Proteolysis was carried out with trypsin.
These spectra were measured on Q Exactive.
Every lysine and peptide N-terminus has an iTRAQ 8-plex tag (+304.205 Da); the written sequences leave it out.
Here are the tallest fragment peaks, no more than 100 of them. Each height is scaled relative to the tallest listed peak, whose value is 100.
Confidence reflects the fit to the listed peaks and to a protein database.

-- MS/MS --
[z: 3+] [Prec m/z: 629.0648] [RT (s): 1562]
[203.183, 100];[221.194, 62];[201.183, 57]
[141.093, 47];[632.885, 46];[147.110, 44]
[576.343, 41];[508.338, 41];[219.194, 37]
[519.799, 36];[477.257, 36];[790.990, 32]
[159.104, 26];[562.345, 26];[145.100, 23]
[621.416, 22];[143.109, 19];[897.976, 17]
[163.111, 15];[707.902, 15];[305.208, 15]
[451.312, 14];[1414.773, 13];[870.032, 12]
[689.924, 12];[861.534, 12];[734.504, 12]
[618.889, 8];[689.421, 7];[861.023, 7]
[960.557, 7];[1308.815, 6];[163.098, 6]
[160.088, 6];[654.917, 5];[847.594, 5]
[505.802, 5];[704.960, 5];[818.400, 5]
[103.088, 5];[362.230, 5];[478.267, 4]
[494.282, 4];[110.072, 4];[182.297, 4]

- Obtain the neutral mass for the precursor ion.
  With 1.00728 as the proton mass, (m/z − 1.00728) × 3 = 1884.173 Da.

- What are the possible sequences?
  {"GDKELLIGK": "99%"}

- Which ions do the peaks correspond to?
  intact tag = 305.208; b1 = 362.230; y1 = 451.312; b2 = 477.257; y2 = 508.338; b4(2+) = 519.799; b5(2+) = 576.343; y3 = 621.416; b6(2+) = 632.885; b7(2+) = 689.421; y7(2+) = 704.960; y4 = 734.504; y5 = 847.594

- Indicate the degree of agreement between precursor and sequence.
  theoretical_mz=629.0677; error=-4.6 ppm.

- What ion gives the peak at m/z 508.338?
  m/z 508.338 is assigned as y2, that is, the last 2 residues (GK), charge 1+.